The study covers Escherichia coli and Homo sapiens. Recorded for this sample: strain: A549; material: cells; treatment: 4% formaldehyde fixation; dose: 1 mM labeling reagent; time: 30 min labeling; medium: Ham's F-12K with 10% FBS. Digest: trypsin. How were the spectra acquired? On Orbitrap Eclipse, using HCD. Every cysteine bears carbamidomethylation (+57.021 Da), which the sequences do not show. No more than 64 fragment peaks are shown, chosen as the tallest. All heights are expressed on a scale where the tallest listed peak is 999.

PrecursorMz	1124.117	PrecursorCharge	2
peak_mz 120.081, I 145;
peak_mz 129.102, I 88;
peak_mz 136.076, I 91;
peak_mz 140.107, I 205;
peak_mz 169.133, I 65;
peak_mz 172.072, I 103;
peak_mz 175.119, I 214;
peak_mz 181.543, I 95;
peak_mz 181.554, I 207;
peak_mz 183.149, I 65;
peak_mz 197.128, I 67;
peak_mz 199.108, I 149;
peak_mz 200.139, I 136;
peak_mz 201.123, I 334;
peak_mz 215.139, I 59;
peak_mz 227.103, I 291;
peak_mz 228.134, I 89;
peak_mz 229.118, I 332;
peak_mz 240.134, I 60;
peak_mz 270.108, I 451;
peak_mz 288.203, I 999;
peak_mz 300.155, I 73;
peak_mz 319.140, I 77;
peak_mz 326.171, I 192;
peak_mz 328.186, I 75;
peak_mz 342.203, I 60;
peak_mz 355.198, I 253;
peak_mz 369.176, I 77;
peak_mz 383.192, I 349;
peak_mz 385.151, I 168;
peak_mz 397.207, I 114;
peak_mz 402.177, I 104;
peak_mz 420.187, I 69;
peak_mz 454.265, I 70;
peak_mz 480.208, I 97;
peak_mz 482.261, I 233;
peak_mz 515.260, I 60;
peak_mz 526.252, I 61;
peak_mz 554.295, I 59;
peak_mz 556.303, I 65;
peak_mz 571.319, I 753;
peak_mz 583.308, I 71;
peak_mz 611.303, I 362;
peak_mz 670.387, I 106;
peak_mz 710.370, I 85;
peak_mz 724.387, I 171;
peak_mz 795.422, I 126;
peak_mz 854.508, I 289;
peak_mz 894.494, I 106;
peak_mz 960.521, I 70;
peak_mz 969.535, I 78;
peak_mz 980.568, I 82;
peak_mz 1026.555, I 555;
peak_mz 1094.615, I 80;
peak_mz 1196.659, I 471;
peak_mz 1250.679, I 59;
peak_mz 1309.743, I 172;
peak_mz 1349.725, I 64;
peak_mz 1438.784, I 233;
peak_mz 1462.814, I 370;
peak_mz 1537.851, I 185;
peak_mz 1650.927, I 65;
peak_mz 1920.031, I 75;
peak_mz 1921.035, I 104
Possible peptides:
#1 DIVPGDIVEIAVGDK[+56.0262]VPADIR [90%]
Modifications: propionylation on K15
Elemental formula: C100H167N25O33
Explained intensity: 65%
Backbone bonds with an ion: 15 of 20
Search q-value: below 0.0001
Source protein: Sarcoplasmic/endoplasmic reticulum calcium ATPase 2 (ATP2A2, P16615)
Protein positions: 144-164
Species: Homo sapiens
Observed mass: 2246.219 Da
Peak identities:
peak_mz 120.081, I 145, id ?;
peak_mz 129.102, I 88, id ?;
peak_mz 136.076, I 91, id ?;
peak_mz 140.107, I 205, id ?;
peak_mz 169.133, I 65, id int VP-CO;
peak_mz 172.072, I 103, id ?;
peak_mz 175.119, I 214, id y1+;
peak_mz 181.543, I 95, id ?;
peak_mz 181.554, I 207, id ?;
peak_mz 183.149, I 65, id ?;
peak_mz 197.128, I 67, id int VP;
peak_mz 199.108, I 149, id ?;
peak_mz 200.139, I 136, id ?;
peak_mz 201.123, I 334, id a2+;
peak_mz 215.139, I 59, id ?;
peak_mz 227.103, I 291, id ?;
peak_mz 228.134, I 89, id int AVG;
peak_mz 229.118, I 332, id b2+;
peak_mz 240.134, I 60, id ?;
peak_mz 270.108, I 451, id int PGD;
peak_mz 288.203, I 999, id y2+;
peak_mz 300.155, I 73, id int DK[+56.0262];
peak_mz 319.140, I 77, id ?;
peak_mz 326.171, I 192, id ?;
peak_mz 328.186, I 75, id b3+;
peak_mz 342.203, I 60, id int IVE;
peak_mz 355.198, I 253, id ?;
peak_mz 369.176, I 77, id int VPGD;
peak_mz 383.192, I 349, id int PGDI;
peak_mz 385.151, I 168, id ?;
peak_mz 397.207, I 114, id int PADI;
peak_mz 402.177, I 104, id ?;
peak_mz 420.187, I 69, id ?;
peak_mz 454.265, I 70, id a5+;
peak_mz 480.208, I 97, id ?;
peak_mz 482.261, I 233, id b5+;
peak_mz 515.260, I 60, id ?;
peak_mz 526.252, I 61, id ?;
peak_mz 554.295, I 59, id y5-NH3+;
peak_mz 556.303, I 65, id ?;
peak_mz 571.319, I 753, id y5+;
peak_mz 583.308, I 71, id ?;
peak_mz 611.303, I 362, id int PGDIVE;
peak_mz 670.387, I 106, id y6+;
peak_mz 710.370, I 85, id b7+;
peak_mz 724.387, I 171, id ?;
peak_mz 795.422, I 126, id ?;
peak_mz 854.508, I 289, id y7+;
peak_mz 894.494, I 106, id ?;
peak_mz 960.521, I 70, id y18++;
peak_mz 969.535, I 78, id y8+;
peak_mz 980.568, I 82, id ?;
peak_mz 1026.555, I 555, id y9+;
peak_mz 1094.615, I 80, id ?;
peak_mz 1196.659, I 471, id y11+;
peak_mz 1250.679, I 59, id ?;
peak_mz 1309.743, I 172, id y12+;
peak_mz 1349.725, I 64, id ?;
peak_mz 1438.784, I 233, id y13+;
peak_mz 1462.814, I 370, id ?;
peak_mz 1537.851, I 185, id y14+;
peak_mz 1650.927, I 65, id y15+;
peak_mz 1920.031, I 75, id y18+;
peak_mz 1921.035, I 104, id y18+ isotope